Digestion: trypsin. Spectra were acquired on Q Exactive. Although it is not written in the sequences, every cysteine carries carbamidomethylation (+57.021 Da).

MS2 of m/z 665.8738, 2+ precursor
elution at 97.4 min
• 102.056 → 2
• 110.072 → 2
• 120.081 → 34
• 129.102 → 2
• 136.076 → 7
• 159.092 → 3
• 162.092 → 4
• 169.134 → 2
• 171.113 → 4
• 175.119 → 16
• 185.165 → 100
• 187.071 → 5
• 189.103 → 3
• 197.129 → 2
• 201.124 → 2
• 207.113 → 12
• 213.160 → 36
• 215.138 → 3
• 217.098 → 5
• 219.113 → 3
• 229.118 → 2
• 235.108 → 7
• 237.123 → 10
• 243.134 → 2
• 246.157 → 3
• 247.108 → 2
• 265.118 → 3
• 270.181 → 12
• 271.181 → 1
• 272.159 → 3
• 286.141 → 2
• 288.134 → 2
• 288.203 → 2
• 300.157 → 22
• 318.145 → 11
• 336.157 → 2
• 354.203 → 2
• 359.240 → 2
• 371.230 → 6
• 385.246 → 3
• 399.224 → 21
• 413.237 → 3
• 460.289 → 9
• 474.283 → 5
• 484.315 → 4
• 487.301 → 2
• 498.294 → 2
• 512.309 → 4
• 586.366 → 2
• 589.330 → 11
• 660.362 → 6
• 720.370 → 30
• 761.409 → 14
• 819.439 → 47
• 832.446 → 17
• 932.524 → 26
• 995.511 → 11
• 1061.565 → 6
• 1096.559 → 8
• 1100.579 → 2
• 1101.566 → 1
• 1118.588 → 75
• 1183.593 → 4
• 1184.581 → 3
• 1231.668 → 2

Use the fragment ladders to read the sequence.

Converting the precursor at m/z 665.8738 (2+) to neutral mass gives 1329.733 Da.

y fragments, read from the C-terminus, starting with one water and one proton (19.018):
y1 175.119: +156.101 = R
y2 246.157: +71.038 = A
y3 359.240: +113.083 = L/I
y4 460.289: +101.049 = T
y5 589.330: +129.041 = E
y6 720.370: +131.040 = M
y7 819.439: +99.069 = V
y8 932.524: +113.085 = L/I
y9 1061.565: +129.041 = E
y10 1118.588: +57.023 = G
y11 1231.668: +113.080 = L/I
MH+ exceeds the last y ion by 99.07, corresponding to V

The b ions, taken from the N-terminus, build up from a proton (1.007):
b2 213.160: +212.153 = a gap consistent with L/I + V
b3 270.181: +57.021 = G
b4 399.224: +129.043 = E
b5 512.309: +113.085 = L/I

The match is VIGEIVMETLAR (calculated mass 1329.733 Da). These steps cannot tell L from I.

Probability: 99%
Peak identities: 175.119 = y1+; 246.157 = y2+; 359.240 = y3+; 460.289 = y4+; 589.330 = y5+; 720.370 = y6+; 819.439 = y7+; 932.524 = y8+; 1061.565 = y9+; 1118.588 = y10+; 1231.668 = y11+; 213.160 = b2+; 270.181 = b3+; 399.224 = b4+; 512.309 = b5+; 1100.579 = y10-H2O+; 1101.566 = y10-NH3+; 185.165 = a2+; 371.230 = a4+; 484.315 = a5+; 171.113 = IG internal; 187.071 = GE internal; 197.129 = TL-H2O internal; 215.138 = TL internal; 243.134 = EI internal; 300.157 = IGE internal; 413.237 = IGEI internal; 102.056 = imm(E)
Another precursor seems to contribute: FSTYATWWIR, charge 2, m/z 665.83; its peaks: 235.108 = b2+; 288.203 = y2+; 336.157 = b3+; 474.283 = y3+; 660.362 = y4+; 761.409 = y5+; 832.446 = y6+; 995.511 = y7+; 1096.559 = y8+; 1183.593 = y9+